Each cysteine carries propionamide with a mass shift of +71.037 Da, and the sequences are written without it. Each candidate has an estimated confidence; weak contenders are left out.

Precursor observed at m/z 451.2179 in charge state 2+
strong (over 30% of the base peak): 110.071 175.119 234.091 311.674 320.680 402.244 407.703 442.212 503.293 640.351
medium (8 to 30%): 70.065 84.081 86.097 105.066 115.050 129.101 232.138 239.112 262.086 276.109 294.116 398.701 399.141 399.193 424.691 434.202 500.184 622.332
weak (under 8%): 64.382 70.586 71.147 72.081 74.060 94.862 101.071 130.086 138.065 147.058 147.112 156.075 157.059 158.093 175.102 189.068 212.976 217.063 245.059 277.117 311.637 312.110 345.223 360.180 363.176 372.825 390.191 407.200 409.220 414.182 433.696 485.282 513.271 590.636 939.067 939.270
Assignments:
  175.119 y(1)
  232.138 y(2)
  345.223 y(3)
  402.244 y(4)
  503.293 y(5)
  640.351 y(6)
  320.680 y(6)++
  407.703 y(7)++
  262.086 b(2)
  399.141 b(3)
  500.184 b(4)
  158.093 y(1)-NH3
  485.282 y(5)-H2O
  622.332 y(6)-H2O
  311.674 y(6)-H2O++
  398.701 y(7)-H2O++
  399.193 y(7)-NH3++
  234.091 a(2)
  442.212 prec-H2O++
  239.112 internal HT
  312.110 internal CH
  409.220 internal HTGL
  74.060 Imm-T
  86.097 Imm-L/I
  110.071 Imm-H
Assignment: SCHTGLGR, 0.99
Formula: C35H60N14O12S; Calculated mass: 900.4236 Da; Precursor error: -2.6 ppm; Share of listed intensity explained: 76%; Backbone bonds with an ion: 7 of 7; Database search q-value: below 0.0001; Observed mass: 900.421 Da; Order taken from the database: none

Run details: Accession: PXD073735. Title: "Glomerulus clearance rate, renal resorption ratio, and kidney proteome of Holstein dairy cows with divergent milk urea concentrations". The sample was taken from Bos taurus. Sample details: strain: German Holstein; material: kidney cortex and medulla; medium: total mixed ration, 15% crude protein. The peptides come from proteins digested with trypsin. Spectra from Q Exactive HF.